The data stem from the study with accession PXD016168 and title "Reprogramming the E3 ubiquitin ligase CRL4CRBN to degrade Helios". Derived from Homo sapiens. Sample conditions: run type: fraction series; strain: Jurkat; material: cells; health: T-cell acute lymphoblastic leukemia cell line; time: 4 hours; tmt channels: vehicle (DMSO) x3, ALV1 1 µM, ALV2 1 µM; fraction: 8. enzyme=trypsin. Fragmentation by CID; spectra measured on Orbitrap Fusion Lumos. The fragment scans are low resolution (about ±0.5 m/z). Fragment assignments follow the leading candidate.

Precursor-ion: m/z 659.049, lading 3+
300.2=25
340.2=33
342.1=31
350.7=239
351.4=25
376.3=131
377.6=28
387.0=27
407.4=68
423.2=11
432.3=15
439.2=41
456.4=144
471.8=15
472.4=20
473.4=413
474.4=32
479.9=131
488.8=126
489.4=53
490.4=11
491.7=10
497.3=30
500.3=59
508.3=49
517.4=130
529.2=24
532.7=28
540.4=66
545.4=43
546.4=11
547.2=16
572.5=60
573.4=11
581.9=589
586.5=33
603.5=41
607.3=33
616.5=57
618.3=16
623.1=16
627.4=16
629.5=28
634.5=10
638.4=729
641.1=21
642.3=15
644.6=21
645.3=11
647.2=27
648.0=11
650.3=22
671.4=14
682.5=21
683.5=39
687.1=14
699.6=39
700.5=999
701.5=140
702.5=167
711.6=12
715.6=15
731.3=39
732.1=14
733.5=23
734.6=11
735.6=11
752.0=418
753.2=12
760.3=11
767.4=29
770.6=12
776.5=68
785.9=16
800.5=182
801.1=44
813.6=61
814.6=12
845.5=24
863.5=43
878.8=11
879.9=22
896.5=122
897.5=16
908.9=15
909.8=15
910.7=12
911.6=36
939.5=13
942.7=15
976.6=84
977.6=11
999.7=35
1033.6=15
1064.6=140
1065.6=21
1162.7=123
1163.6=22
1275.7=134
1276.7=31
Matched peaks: [(376.3, "y1 +K[TMT6plex]"), (489.4, "y2 +L"), (603.5, "y3 +N"), (700.5, "y4 +P"), (350.7, "y4++"), (813.6, "y5 +L"), (407.4, "y5++"), (999.7, "y7 +GE"), (500.3, "y7++"), (545.4, "b3 +[TMT6plex]-TTI"), (616.5, "b4 +A"), (776.5, "b5 +C[Carbamidomethyl]"), (863.5, "b6 +S"), (976.6, "b7 +L"), (488.8, "b7++"), (1162.7, "b9 +GE"), (581.9, "b9++"), (1275.7, "b10 +L"), (638.4, "b10++"), (800.5, "b13++ +PNL"), (586.5, "y3-NH3"), (682.5, "y4-H2O"), (683.5, "y4-NH3"), (845.5, "b6-H2O"), (479.9, "b7-H2O++"), (517.4, "b8++ or a3"), (490.4, "y2 isotope"), (546.4, "b3 isotope"), (701.5, "y4 isotope"), (814.6, "y5 isotope"), (977.6, "b7 isotope"), (1163.6, "b9 isotope"), (1276.7, "b10 isotope")]
Shortlist:
1) [TMT6plex]-TTIAC[Carbamidomethyl]SLGELPNLK[TMT6plex], probability 99%
PTMs: a TMT 6/10/11-plex tag on the N-terminus, carbamidomethylation on C5 and a TMT 6/10/11-plex tag on K14
Chemical formula: C81[13C]8H153N19[15N]2O26S
Calculated monoisotopic mass: 1974.1225 Da
Explained intensity: 62%
Backbone bonds with an ion: 10 of 13
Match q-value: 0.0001
Protein match: HAUS augmin-like complex subunit 6 (HAUS6, Q7Z4H7)
Location: 922-935
Species: Homo sapiens
Neutral mass: 1974.125 Da